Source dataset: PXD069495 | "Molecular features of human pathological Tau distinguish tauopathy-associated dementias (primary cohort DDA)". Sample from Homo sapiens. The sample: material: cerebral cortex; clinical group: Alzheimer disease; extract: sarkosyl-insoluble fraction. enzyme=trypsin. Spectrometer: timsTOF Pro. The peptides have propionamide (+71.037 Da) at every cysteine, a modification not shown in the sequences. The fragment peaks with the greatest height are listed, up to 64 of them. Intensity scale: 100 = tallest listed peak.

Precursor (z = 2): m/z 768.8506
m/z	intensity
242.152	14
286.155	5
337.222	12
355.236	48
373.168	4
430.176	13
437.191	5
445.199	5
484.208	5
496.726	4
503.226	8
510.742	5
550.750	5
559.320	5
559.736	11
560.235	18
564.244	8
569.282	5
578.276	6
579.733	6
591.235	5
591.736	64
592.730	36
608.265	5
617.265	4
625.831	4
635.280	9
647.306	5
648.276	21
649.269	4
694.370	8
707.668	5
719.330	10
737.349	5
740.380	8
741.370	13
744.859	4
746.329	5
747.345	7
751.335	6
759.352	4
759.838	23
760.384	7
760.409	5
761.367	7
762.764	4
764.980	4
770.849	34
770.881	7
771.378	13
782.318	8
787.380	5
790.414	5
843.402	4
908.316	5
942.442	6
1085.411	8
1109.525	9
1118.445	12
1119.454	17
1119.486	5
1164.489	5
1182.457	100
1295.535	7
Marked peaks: y4+ = 564.244 | y5+ = 635.280 | y6+ = 782.318 | y8+ = 1085.411 | y9+ = 1182.457 | y9++ = 591.736 | y10+ = 1295.535 | y10++ = 648.276 | b2+ = 242.152 | b3+ = 355.236 | y3-NH3+ = 373.168 | y5-H2O+ = 617.265 | y9-CH4SO++ = 559.736 | b3-H2O+ = 337.222 | prec-H2O++ = 759.838
Top hit: QLLPCEM[Oxidation]ACNEK, probability 99%
Calculated monoisotopic mass: 1535.6782 Da | Explained intensity: 47% | Bond coverage: 6 of 11 | Protein match: N-acetylneuraminate-9-phosphate synthase (NANS, Q9NR45) | Neutral mass: 1535.687 Da | Stretches of unproven order: Q1-L2, C5-E6, C9-K12